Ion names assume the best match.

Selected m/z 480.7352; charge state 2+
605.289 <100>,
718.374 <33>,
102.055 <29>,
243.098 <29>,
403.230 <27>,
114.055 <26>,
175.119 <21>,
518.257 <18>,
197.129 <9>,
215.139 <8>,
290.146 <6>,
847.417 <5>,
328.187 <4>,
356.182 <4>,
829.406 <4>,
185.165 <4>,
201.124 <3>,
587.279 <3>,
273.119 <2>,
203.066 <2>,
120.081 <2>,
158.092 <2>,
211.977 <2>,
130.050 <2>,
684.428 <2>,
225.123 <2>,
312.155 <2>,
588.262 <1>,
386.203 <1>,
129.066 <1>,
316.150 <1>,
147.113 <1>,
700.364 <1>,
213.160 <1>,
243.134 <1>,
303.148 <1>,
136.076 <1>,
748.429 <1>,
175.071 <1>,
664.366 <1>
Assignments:
| m/z | ion |
|---|---|
| 102.055 | imm E |
| 114.055 | b1 |
| 158.092 | y1-17 |
| 175.071 | internal-SD-28 |
| 175.119 | y1 |
| 201.124 | internal-IS |
| 203.066 | internal-SD |
| 215.139 | internal-EI-28 |
| 225.123 | internal-EI-18 |
| 243.098 | b2 |
| 243.134 | internal-EI |
| 273.119 | y2-17 |
| 290.146 | y2 |
| 303.148 | y5^2 |
| 316.150 | internal-ISD |
| 328.187 | a3 |
| 356.182 | b3 |
| 386.203 | y3-17 |
| 403.230 | y3 |
| 518.257 | y4 |
| 587.279 | y5-18 |
| 588.262 | y5-17 |
| 605.289 | y5 |
| 700.364 | y6-18 |
| 718.374 | y6 |
| 829.406 | y7-18 |
| 847.417 | y7 |
Likeliest peptide: [Acetyl]-AEISDLDR
P(correct): 99%
Could also be: none found
Mods: acetylation on the N-terminus; Share of listed intensity explained: 92%; Bonds covered: 7 of 7; Protein's organism: Homo sapiens

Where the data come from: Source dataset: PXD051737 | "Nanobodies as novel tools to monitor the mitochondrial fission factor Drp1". Sample organism: Homo sapiens. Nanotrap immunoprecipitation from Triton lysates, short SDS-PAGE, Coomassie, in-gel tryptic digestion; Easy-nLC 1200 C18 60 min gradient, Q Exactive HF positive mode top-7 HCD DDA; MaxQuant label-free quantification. Recorded for this sample: strain: HEK293; material: cell lysate pull-down (bound fraction); extract: nanotrap immunoprecipitation. Digestion of the proteins employed trypsin. The spectra were recorded on Q Exactive HF. Processing: isotope clusters collapsed and converted to charge 1; other peaks left as measured.